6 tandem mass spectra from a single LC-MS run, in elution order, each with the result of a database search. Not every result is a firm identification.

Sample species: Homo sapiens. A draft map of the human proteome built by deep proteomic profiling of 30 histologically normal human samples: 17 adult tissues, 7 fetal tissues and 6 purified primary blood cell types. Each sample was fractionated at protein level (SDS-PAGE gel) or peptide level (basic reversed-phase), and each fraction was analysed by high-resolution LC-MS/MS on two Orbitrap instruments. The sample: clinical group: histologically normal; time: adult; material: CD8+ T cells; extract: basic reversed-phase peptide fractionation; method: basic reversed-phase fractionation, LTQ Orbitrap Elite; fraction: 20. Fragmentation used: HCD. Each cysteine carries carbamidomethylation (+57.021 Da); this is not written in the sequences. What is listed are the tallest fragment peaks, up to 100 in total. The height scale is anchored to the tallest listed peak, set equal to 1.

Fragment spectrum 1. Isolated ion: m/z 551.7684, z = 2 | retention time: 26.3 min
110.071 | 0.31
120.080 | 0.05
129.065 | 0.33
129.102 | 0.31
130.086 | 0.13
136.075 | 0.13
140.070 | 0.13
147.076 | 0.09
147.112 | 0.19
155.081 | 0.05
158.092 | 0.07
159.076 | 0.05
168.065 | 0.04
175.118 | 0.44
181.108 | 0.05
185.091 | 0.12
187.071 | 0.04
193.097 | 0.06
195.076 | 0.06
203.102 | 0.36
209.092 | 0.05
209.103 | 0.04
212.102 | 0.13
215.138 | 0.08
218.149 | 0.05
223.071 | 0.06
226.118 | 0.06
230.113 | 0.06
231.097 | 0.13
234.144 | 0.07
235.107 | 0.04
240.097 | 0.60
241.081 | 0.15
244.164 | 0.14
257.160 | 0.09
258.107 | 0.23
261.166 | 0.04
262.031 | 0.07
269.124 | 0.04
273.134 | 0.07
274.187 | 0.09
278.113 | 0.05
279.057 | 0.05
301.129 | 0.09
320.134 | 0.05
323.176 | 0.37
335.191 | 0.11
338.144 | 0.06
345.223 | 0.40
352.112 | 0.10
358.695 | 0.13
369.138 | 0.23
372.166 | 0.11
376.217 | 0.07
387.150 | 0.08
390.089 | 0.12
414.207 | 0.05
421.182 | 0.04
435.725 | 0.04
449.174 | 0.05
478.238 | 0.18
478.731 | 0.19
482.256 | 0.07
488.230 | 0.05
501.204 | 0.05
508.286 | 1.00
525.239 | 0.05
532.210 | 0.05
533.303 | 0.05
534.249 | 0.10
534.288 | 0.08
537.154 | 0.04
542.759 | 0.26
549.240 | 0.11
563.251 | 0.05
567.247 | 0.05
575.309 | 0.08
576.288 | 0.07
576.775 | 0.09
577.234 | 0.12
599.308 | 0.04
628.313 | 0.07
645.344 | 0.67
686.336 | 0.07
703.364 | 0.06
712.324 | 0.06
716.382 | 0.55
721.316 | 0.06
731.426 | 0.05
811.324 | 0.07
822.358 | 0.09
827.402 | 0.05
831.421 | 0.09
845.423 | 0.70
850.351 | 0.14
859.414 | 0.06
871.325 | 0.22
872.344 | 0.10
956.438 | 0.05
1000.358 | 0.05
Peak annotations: 110.071 is imm H, 136.075 is imm Y, 158.092 is y1-NH3+, 175.118 is y1+, 181.108 is internal AH-CO, 209.103 is internal AH, 230.113 is a2+, 235.107 is internal YA, 240.097 is b2-H2O+, 241.081 is b2-NH3+, 257.160 is y2-NH3+, 258.107 is b2+, 273.134 is internal HY-CO, 274.187 is y2+, 301.129 is internal HY, 320.134 is internal EAH-H2O, 323.176 is y5++, 338.144 is internal EAH, 345.223 is y3+, 358.695 is y6++, 369.138 is b3-H2O+, 372.166 is internal AHY, 387.150 is b3+, 414.207 is y7-H2O++, 478.238 is y8-H2O++, 478.731 is y8-NH3++, 501.204 is internal EAHY, 508.286 is y4+, 542.759 is precursor-H2O++, 577.234 is b5-H2O+, 628.313 is y5-NH3+, 645.344 is y5+, 716.382 is y6+, 845.423 is y7+
Match: EQEAHYAVR
Estimated confidence: 0.99
Alternatives: none found
Modifications: none | Calculated monoisotopic mass: 1101.5203 Da | Share of listed intensity explained: 57% | Source protein: GTPase IMAP family member 4 (GIMAP4, Q9NUV9)

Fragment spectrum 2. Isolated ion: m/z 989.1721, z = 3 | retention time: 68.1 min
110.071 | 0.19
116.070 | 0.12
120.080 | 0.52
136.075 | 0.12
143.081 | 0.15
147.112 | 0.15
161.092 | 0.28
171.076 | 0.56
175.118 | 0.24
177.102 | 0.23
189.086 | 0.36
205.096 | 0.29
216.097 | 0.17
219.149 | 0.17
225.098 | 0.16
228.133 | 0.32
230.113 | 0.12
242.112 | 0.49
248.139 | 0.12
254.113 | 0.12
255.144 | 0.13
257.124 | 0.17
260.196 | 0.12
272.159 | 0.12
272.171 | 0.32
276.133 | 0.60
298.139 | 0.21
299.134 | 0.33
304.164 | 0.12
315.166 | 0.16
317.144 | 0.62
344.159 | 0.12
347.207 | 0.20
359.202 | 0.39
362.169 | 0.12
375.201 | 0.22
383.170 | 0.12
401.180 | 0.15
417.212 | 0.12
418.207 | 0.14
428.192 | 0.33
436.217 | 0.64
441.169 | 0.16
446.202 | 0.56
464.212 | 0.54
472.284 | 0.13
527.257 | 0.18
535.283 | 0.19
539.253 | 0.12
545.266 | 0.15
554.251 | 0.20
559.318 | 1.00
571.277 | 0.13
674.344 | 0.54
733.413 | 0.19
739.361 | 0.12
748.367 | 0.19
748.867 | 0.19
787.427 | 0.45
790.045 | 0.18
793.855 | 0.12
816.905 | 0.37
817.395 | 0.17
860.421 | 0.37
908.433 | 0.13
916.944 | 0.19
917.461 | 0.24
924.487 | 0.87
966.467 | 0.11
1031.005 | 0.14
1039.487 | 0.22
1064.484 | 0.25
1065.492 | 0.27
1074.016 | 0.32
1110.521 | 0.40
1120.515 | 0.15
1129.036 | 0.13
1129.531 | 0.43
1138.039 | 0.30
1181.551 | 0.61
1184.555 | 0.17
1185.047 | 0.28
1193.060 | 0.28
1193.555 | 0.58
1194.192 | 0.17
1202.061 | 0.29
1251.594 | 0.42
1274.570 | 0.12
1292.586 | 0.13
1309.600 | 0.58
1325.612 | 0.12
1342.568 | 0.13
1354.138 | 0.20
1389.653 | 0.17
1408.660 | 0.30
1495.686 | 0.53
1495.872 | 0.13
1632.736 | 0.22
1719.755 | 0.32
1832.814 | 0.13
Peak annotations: 110.071 is imm H, 120.080 is imm F, 161.092 is a2+, 171.076 is b2-H2O+, 175.118 is y1+, 189.086 is b2+, 228.133 is y4-NH3++, 230.113 is internal TAG, 242.112 is b3-H2O+, 255.144 is y2-NH3+, 272.171 is y2+, 276.133 is internal AGF, 299.134 is b4-H2O+, 304.164 is internal GFV, 315.166 is internal SNL, 317.144 is b4+, 359.202 is y3+, 375.201 is internal FVQ, 436.217 is a5+, 446.202 is b5-H2O+, 464.212 is b5+, 472.284 is y4+, 545.266 is b6-H2O+, 559.318 is y5+, 674.344 is y6+, 787.427 is y7+, 816.905 is y15++, 860.421 is y16++, 924.487 is y8+
Match: STAGFVQQSNLLSHSVQAADHLDSISPR
Estimated confidence: 0.90
Alternatives: none found
Modifications: none | Calculated monoisotopic mass: 2964.4690 Da | Share of listed intensity explained: 44% | Source protein: Uncharacterized protein FLJ45252 (Q6ZSR9)

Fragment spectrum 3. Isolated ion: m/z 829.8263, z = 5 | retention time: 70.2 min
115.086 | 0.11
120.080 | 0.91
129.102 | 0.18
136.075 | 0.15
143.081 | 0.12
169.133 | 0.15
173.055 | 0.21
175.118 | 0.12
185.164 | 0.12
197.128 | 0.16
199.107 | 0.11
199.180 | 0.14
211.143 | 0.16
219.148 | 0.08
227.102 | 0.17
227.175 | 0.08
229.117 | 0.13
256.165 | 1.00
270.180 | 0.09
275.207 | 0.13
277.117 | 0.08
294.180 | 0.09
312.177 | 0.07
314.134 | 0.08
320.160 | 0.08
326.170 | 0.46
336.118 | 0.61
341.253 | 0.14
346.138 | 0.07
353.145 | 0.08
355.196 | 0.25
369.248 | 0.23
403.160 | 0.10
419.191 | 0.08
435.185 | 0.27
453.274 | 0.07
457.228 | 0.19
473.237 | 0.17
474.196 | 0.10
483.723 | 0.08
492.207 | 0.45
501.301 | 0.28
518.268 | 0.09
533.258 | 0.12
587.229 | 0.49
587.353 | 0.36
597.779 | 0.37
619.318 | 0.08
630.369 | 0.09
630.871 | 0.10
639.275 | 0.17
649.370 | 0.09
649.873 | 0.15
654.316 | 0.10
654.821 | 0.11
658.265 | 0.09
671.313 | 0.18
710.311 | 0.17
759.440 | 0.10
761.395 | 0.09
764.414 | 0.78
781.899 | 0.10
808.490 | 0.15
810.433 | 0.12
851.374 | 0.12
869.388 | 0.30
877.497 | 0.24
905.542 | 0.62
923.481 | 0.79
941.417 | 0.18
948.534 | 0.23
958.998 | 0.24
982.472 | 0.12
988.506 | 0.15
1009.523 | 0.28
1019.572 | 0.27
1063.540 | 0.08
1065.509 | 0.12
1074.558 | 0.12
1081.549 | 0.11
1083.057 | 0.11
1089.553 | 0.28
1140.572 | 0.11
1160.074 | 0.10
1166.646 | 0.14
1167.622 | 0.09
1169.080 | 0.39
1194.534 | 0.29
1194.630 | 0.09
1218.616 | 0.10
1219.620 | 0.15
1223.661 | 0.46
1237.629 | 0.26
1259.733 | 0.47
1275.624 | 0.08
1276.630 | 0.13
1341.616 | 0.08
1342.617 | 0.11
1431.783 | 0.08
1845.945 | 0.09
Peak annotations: 115.086 is a2+, 120.080 is imm F, 129.102 is y1-H2O+, 143.081 is b2+, 256.165 is b3+, 275.207 is y2+, 314.134 is internal PES, 320.160 is internal FTA, 326.170 is internal PVE, 341.253 is a4+, 355.196 is internal PEK, 369.248 is b4+, 419.191 is internal FVGD, 435.185 is internal DFTA, 453.274 is y8++, 473.237 is internal PVEF, 501.301 is y4+, 587.229 is internal PESTGD, 619.318 is b13++, 630.369 is y11++, 630.871 is y11++ iso1, 781.899 is b16++, 808.490 is y7+, 810.433 is y15++, 905.542 is y8+, 923.481 is y17++, 958.998 is y18++, 982.472 is b20-NH3++, 1009.523 is y19++, 1083.057 is y20++, 1140.572 is y21++, 1160.074 is y22-H2O++, 1169.080 is y22++, 1218.616 is y23++, 1219.620 is b13-H2O+, 1237.629 is b13+, 1259.733 is y11+, 1431.783 is y13+, 1845.945 is y17+
Match: AAILPFQHGGSSAPVEFVGDFTAPESTGDPEKPPPLPEKK
Estimated confidence: 0.90
Alternatives: none found
Modifications: none | Calculated monoisotopic mass: 4144.0793 Da | Share of listed intensity explained: 48% | Source protein: Rap guanine nucleotide exchange factor 1 (RAPGEF1, Q13905)

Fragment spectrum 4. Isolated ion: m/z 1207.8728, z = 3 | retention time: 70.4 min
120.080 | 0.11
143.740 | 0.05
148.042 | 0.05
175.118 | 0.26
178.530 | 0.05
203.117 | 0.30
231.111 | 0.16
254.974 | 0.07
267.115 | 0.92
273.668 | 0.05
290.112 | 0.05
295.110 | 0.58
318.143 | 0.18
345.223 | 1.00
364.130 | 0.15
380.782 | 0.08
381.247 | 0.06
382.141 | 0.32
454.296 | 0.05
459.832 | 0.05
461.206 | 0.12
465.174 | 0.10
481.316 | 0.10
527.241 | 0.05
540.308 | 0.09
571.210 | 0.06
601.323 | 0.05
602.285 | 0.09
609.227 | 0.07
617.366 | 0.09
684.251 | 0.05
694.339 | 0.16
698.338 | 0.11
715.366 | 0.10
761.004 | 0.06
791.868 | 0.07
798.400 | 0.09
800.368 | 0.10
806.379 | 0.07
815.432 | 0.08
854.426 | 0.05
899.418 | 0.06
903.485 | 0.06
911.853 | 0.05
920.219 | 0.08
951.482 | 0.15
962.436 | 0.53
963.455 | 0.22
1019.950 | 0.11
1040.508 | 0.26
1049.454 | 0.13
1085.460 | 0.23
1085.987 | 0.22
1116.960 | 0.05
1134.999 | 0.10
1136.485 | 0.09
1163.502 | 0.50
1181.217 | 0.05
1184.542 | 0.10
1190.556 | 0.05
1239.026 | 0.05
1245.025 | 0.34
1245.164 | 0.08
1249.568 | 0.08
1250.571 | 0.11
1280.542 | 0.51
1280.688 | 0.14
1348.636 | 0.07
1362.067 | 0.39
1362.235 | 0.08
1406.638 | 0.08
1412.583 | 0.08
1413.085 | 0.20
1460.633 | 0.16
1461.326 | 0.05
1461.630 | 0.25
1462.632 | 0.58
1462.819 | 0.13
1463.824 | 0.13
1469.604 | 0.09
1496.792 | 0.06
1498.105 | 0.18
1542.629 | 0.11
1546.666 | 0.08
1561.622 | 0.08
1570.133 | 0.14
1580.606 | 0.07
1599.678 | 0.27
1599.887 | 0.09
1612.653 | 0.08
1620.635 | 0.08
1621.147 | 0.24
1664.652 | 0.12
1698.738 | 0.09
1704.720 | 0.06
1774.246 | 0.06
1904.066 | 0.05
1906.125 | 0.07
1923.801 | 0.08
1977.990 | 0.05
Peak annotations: 120.080 is imm F, 175.118 is y1+, 231.111 is b2-CH4SO+, 267.115 is a2+, 295.110 is b2+, 318.143 is b3-CH4SO+, 345.223 is y3+, 364.130 is b3-H2O+, 382.141 is b3+, 465.174 is b4-H2O+, 609.227 is b6-H2O+
Match: M[+15.9949]FSTGSGNTYAYGVMDSGYRPNLSPEEAYDLGR
Estimated confidence: 0.60
Alternatives: none found

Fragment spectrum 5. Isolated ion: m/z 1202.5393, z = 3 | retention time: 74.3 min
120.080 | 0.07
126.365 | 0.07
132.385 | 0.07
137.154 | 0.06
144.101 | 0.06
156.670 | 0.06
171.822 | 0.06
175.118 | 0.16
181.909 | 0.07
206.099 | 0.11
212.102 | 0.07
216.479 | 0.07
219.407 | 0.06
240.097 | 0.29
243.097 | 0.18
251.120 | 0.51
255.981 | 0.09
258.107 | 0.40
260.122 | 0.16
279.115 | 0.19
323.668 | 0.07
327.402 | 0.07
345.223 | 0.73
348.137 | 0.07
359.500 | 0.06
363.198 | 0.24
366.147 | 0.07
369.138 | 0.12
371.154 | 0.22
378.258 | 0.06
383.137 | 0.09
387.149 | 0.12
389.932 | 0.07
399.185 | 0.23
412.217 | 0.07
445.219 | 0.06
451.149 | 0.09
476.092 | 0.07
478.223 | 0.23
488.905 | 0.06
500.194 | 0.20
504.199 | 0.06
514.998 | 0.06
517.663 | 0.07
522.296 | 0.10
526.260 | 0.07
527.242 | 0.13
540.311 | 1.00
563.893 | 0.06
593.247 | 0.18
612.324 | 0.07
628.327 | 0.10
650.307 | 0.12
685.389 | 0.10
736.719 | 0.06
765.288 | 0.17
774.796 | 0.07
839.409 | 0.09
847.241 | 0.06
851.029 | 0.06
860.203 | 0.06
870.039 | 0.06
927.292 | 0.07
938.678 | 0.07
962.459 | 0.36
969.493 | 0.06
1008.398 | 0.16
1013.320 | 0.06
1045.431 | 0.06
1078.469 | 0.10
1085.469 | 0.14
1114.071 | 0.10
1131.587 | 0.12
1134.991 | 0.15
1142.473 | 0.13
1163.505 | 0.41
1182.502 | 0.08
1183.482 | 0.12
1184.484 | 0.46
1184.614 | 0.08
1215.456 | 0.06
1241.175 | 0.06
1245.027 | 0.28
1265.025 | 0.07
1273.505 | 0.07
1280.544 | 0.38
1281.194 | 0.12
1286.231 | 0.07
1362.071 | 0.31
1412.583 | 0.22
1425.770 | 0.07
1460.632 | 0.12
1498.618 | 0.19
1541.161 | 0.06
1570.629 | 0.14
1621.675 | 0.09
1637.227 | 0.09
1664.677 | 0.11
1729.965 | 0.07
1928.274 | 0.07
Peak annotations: 120.080 is imm F, 175.118 is y1+, 251.120 is a2+, 279.115 is b2+, 345.223 is y3+, 348.137 is b3-H2O+, 366.147 is b3+, 412.217 is internal PNLS, 765.288 is b8-NH3+, 962.459 is y17++, 1664.677 is b16-H2O+
Match: MFSTGSGNTYAYGVMDSGYRPNLSPEEAYDLGR
Estimated confidence: 0.60
Alternatives: none found

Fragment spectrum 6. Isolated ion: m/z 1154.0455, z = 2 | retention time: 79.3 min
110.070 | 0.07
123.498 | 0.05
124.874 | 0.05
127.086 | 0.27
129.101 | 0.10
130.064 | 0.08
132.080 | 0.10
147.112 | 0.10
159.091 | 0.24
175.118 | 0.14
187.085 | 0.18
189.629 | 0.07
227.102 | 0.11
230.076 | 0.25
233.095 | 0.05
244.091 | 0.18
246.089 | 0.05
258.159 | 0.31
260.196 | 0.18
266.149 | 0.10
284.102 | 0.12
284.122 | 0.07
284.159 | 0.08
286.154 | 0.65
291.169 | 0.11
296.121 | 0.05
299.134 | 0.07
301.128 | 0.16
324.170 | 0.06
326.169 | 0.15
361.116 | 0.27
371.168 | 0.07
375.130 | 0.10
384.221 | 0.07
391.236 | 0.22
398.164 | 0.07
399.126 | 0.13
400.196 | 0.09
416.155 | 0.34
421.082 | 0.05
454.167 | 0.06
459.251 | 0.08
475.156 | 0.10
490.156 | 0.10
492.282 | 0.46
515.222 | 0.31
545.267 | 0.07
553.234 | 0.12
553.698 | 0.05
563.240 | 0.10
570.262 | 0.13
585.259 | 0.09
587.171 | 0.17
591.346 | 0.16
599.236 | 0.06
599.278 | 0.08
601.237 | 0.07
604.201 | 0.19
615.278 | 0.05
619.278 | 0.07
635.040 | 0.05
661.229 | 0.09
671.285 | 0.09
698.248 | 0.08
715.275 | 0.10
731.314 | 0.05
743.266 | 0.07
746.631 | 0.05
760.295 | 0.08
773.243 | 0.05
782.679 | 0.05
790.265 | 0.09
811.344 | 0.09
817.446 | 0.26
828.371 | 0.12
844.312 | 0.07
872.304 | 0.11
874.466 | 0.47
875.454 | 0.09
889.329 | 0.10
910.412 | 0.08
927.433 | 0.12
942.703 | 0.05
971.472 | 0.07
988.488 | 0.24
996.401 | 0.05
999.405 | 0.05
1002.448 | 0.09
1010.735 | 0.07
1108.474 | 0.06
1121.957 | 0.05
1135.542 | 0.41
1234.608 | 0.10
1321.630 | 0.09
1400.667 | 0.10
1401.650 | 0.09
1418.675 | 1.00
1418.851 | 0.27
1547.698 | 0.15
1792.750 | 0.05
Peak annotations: 129.101 is y1-H2O+, 147.112 is y1+, 159.091 is imm W, 258.159 is a2+, 260.196 is y2+, 266.149 is internal PSV-H2O, 284.122 is internal GPE, 284.159 is internal PSV, 286.154 is b2+, 326.169 is internal PEV, 361.116 is internal NDM, 375.130 is internal MNE, 391.236 is y3+, 398.164 is internal NGPE, 400.196 is b3+, 416.155 is internal WND, 475.156 is internal NDMN, 490.156 is internal DMNE, 492.282 is y4+, 515.222 is b4+, 545.267 is internal PSVFN, 591.346 is y5+, 817.446 is y7+, 874.466 is y8+
Match: VWNDMNEPSVFNGPEVTMLK
Estimated confidence: 0.99
Alternatives: none found
Modifications: none | Calculated monoisotopic mass: 2306.0711 Da | Share of listed intensity explained: 37% | Source protein: Neutral alpha-glucosidase AB (GANAB, Q14697)